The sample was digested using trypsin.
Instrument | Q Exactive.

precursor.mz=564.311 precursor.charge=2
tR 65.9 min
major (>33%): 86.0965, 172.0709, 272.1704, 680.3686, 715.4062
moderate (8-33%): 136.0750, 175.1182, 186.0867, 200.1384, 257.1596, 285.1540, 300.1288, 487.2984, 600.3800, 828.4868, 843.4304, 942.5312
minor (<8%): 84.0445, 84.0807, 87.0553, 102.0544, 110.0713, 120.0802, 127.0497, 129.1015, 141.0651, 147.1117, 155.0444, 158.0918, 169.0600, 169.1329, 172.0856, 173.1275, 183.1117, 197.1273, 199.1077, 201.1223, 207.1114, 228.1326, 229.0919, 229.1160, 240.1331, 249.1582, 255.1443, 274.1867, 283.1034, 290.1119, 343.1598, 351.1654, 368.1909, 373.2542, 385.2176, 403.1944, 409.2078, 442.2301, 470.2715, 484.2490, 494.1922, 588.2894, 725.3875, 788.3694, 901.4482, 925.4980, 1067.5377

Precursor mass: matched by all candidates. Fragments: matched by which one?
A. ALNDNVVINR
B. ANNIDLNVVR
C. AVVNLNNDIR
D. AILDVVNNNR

ANNIDLNVVR, choice B.

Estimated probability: 0.99
Peak annotations: 86.0965 is L/I immonium, 87.0553 is N immonium, 158.0918 is a2, 169.0600 is b2-NH3, 175.1182 is y1, 186.0867 is b2, 257.1596 is y2-NH3, 274.1867 is y2, 283.1034 is b3-NH3, 300.1288 is b3, 343.1598 is internal NID, 373.2542 is y3, 442.2301 is internal DLNV, 470.2715 is y4-NH3, 487.2984 is y4, 600.3800 is y5, 715.4062 is y6, 828.4868 is y7, 925.4980 is y8-NH3, 942.5312 is y8
Probable second peptide in the scan: GNIYPVPDPR (2+, m/z 564.29): 172.0709 is b2, 272.1704 is y2, 285.1540 is b3, 484.2490 is y4, 680.3686 is y6, 843.4304 is y7